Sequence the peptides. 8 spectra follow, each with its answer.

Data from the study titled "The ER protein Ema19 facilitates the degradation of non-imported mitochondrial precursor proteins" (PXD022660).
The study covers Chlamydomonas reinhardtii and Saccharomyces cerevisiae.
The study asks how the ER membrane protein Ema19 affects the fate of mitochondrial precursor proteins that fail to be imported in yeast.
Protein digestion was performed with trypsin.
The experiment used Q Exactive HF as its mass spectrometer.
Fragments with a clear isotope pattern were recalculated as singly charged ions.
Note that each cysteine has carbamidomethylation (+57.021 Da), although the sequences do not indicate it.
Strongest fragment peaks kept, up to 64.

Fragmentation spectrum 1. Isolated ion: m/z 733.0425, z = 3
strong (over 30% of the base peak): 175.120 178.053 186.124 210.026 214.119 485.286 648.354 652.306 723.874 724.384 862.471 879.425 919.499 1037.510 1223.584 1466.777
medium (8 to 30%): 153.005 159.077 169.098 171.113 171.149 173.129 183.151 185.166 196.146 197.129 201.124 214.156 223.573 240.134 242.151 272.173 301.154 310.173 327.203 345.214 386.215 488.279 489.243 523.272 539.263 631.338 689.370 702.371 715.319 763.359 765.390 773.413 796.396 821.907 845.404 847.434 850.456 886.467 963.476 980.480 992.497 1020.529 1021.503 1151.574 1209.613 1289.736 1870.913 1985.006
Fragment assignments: 175.120 y1 +R, 539.263 y4 +NYS, 862.471 y7 +PIL, 919.499 y8 +G, 1020.529 y9 +T, 821.907 y14++, 1870.913 y16 +VE, 992.497 y17++ +L, 214.119 b2 +NV, 327.203 b3 +L, 310.173 b3-NH3, 186.124 a2
Best match: NVLVEHQGYHTGPILNYSR (90%)

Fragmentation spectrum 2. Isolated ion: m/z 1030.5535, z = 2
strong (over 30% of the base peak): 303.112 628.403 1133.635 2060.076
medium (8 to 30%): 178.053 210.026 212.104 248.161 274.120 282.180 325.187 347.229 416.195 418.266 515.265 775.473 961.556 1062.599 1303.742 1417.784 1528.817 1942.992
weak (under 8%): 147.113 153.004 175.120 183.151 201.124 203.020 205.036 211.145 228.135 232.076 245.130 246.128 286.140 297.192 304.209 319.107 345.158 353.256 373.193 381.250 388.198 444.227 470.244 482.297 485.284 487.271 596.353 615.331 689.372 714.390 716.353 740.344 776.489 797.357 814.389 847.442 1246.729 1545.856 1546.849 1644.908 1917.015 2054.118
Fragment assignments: 147.113 y1 +K, 248.161 y2 +T, 347.229 y3 +V, 418.266 y4 +A, 628.403 y6 +PL, 775.473 y7 +F, 961.556 y8 +W, 1062.599 y9 +T, 1133.635 y10 +A, 1246.729 y11 +I, 1303.742 y12 +G, 1417.784 y13 +N, 1545.856 y14 +Q, 1644.908 y15 +V, 303.112 b3 +AAC, 416.195 b4 +L, 515.265 b5 +V, 814.389 b8 +QNG, 1528.817 y14-NH3, 740.344 b7-NH3, 797.357 b8-NH3, 487.271 a5, 183.151 internal PL-CO, 201.124 internal VT, 211.145 internal PL, 228.135 internal VQ, 232.076 internal AC, 245.130 internal FP, 246.128 internal CL-CO, 274.120 internal CL, 282.180 internal PLA, 345.158 internal ACL, 373.193 internal CLV, 381.250 internal PLAV, 444.227 internal ACLV, 482.297 internal PLAVT, 1546.849 y14 13C
Best match: AACLVQNGIATWFPLAVTK (99%)

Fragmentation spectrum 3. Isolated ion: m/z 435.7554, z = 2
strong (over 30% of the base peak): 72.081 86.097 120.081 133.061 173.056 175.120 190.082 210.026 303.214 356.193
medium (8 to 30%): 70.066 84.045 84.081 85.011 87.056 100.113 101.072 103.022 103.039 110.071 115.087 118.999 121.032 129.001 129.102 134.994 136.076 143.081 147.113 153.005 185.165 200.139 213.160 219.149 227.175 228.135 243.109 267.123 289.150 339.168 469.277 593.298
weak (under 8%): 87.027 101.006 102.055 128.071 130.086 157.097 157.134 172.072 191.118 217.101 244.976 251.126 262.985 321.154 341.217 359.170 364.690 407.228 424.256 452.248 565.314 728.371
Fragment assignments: 133.061 y1 +N, 190.082 y2 +G, 289.150 y3 +V, 228.135 b2 +LN, 356.193 b3 +Q, 469.277 b4 +L, 172.072 y2-H2O, 173.056 y2-NH3, 339.168 b3-NH3, 452.248 b4-NH3, 200.139 a2, 129.102 internal VG-CO, 157.097 internal VG, 185.165 internal LV-CO, 213.160 internal LV, 227.175 internal LL, 243.109 internal NQ, 72.081 imm(V), 84.045 imm(Q-NH3), 86.097 imm(L/I), 87.056 imm(N), 101.072 imm(Q)
Best match: LNQLLVGN (98%)

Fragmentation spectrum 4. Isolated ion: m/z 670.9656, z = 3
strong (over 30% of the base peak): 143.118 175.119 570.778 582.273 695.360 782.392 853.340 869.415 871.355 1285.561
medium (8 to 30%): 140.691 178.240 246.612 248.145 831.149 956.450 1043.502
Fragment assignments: 582.273 y6, 695.360 y7 +L, 782.392 y8 +S, 869.415 y9 +S, 956.450 y10 +S, 1043.502 y11 +S, 570.778 y12++ +P, 871.355 b9, 853.340 b9-H2O
Best match: SPSHSNSSSPSSSSLSSSSSK (90%)

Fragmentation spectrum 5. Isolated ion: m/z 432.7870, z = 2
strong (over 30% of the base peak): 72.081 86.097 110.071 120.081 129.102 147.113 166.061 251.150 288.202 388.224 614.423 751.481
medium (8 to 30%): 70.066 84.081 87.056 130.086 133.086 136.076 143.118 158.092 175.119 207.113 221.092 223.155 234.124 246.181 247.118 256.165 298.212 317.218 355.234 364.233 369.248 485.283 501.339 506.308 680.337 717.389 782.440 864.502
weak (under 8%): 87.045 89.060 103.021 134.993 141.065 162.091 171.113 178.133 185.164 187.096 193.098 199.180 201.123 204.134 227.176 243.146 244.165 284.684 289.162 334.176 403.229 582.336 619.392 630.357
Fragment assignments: 147.113 y1 +K, 246.181 y2 +V, 317.218 y3 +A, 501.339 y5 +IA, 614.423 y6 +L, 751.481 y7 +H, 251.150 b2 +IH, 364.233 b3 +L, 619.392 b6 +IAA, 129.102 y1-H2O, 130.086 y1-NH3, 223.155 a2, 143.118 internal AV-CO, 171.113 internal AV, 199.180 internal LI-CO, 227.176 internal LI, 256.165 internal IAA, 298.212 internal LIA, 355.234 internal IAAV, 369.248 internal LIAA, 72.081 imm(V), 84.081 imm(K-NH3), 86.097 imm(L/I), 110.071 imm(H)
Best match: IHLIAAVK (99%)

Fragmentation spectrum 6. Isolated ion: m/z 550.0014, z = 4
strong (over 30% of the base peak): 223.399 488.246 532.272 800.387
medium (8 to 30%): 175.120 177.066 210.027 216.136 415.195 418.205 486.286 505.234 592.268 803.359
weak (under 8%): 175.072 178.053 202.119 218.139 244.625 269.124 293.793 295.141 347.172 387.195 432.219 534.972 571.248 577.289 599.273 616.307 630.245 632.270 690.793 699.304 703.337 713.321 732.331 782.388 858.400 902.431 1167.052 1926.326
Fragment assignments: 175.120 y1 +R, 488.246 y4 +PSE, 244.625 y4++, 616.307 y5 +Q, 703.337 y6 +S, 800.387 y7 +P, 216.136 b2 +SK, 571.248 b10++, 699.304 b12++ +QQ, 599.273 y5-NH3, 782.388 y7-H2O, 387.195 b4-NH3, 690.793 b12-NH3++
Best match: SKTSNEHNENQQPSQPSER (90%)

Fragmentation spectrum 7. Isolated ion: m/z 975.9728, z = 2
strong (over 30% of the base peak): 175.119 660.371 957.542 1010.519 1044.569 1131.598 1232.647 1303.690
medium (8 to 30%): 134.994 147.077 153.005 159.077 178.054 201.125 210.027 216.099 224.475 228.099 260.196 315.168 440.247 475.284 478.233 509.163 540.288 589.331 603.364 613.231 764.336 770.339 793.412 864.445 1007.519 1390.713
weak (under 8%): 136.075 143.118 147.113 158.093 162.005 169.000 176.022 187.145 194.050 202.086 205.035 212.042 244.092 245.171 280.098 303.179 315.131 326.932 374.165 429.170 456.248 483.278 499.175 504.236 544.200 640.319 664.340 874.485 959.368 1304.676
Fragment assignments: 147.113 y1 +K, 260.196 y2 +L, 475.284 y4 +SQ, 589.331 y5 +N, 660.371 y6 +A, 957.542 y9 +PSI, 1044.569 y10 +S, 1131.598 y11 +S, 1232.647 y12 +T, 1303.690 y13 +A, 1390.713 y14 +S, 159.077 b2 +AS, 228.099 b3-H2O, 315.131 b4-H2O, 429.170 b5-H2O, 544.200 b6-NH3, 201.125 internal SI, 216.099 internal SQ, 374.165 internal NSAT
Best match: ASSSNNSATSSPSIANSQLK (99%)

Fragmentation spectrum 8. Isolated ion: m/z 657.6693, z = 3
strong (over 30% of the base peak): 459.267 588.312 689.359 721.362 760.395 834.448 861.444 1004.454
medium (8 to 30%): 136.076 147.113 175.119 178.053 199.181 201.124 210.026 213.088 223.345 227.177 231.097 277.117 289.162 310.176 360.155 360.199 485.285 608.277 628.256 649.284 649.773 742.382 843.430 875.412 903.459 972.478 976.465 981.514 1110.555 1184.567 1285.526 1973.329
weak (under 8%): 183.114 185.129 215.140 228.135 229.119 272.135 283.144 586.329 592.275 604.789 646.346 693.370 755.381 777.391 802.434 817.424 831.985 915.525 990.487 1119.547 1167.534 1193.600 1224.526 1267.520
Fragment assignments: 175.119 y1 +R, 289.162 y2 +N, 360.199 y3 +A, 459.267 y4 +V, 588.312 y5 +E, 689.359 y6 +T, 760.395 y7 +A, 861.444 y8 +T, 990.487 y9 +E, 229.119 b2 +DL, 608.277 b5 +QNH, 721.362 b6 +L, 834.448 b7 +L, 981.514 b8 +F, 1110.555 b9 +E, 272.135 y2-NH3, 742.382 y7-H2O, 843.430 y8-H2O, 972.478 y9-H2O, 1119.547 y10-H2O, 817.424 b7-NH3, 1193.600 b10-H2O, 201.124 a2, 693.370 a6, 199.181 internal LL-CO, 213.088 internal ET-H2O, 227.177 internal LL, 231.097 internal ET, 277.117 internal FE
Best match: DLQNHLLFETATEVANR (99%)